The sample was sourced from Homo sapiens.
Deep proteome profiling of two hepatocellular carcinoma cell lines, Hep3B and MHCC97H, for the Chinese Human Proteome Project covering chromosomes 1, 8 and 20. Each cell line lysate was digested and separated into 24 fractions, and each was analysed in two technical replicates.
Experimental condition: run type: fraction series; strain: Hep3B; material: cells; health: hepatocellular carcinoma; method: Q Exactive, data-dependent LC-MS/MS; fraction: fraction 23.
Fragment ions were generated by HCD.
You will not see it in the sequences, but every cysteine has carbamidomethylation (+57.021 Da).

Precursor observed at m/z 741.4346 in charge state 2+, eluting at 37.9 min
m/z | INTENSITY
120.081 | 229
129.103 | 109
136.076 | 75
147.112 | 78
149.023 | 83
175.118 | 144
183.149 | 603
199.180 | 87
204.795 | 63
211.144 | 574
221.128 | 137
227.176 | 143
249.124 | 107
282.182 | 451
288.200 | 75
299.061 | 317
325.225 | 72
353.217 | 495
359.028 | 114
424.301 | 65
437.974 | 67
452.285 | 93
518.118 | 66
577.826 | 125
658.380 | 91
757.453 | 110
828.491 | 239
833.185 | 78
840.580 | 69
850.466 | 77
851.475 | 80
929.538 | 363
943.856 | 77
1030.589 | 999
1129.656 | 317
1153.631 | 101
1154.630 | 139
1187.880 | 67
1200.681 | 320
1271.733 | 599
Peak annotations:
175.118	y1
183.149	a2
199.180	int(LL-CO)
211.144	b2
227.176	int(LL)
282.182	b3
288.200	y2
325.225	a4
353.217	b4
452.285	b5
658.380	y5
757.453	y6
828.491	y7
929.538	y8
1030.589	y9
1129.656	y10
1200.681	y11
1271.733	y12
Putative peptide: PLAAVTTAVQELLR (firm, 99%)
Modifications: none; Formula: C66H116N18O20; Calculated mass: 1480.8613 Da; Matched intensity: 71%; From protein: Superkiller complex protein 2 (SKIC2, Q15477); Residues: 957-970; Organism: Homo sapiens; Observed mass: 1480.855 Da